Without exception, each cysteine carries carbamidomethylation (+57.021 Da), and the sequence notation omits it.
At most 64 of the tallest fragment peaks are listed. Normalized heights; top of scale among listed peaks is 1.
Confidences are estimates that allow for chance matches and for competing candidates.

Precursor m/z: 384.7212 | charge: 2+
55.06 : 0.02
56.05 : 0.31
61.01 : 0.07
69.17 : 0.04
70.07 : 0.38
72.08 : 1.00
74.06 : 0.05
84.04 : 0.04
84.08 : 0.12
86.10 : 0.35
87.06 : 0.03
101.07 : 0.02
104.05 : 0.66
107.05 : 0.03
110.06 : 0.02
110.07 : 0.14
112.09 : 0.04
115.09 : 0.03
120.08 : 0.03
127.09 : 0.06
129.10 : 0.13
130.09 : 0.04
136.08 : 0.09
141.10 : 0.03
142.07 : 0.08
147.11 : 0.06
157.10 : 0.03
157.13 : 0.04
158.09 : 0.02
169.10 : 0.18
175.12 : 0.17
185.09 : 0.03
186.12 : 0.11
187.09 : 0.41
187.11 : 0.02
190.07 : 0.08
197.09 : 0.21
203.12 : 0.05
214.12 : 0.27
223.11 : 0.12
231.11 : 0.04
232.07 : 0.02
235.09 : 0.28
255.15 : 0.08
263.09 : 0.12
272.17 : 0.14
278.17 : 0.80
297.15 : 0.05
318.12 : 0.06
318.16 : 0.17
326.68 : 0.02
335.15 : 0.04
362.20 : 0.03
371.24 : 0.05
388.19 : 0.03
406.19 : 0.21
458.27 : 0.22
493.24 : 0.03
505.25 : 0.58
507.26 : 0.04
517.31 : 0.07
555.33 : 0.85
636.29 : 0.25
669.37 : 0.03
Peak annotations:
m/z 175.12: y1 +R
m/z 272.17: y2 +P
m/z 371.24: y3 +V
m/z 458.27: y4 +S
m/z 555.33: y5 +P
m/z 278.17: y5²⁺
m/z 669.37: y6 +N
m/z 214.12: b2 +VN
m/z 158.09: y1-NH3
m/z 255.15: y2-NH3
m/z 326.68: y6-NH3²⁺
m/z 197.09: b2-NH3
m/z 186.12: a2
m/z 157.10: int(PS-CO)
m/z 185.09: int(PS)
m/z 70.07: imm P
m/z 72.08: imm V
m/z 87.06: imm N
m/z 112.09: imm R-NH3
Likeliest peptide: VNPSVPR
Confidence in the match: 0.99
PTMs: none
Precursor error: -1.5 ppm
Matched intensity: 45%
Measured neutral mass: 767.428 Da
Order taken from the database: none

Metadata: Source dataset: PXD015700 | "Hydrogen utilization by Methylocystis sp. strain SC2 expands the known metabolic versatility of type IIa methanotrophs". Material from Methylocystis hydrogenophila was analysed. Experimental condition: strain: SC2; material: cells. For digestion, trypsin was used. The experiment used Q Exactive as its mass spectrometer.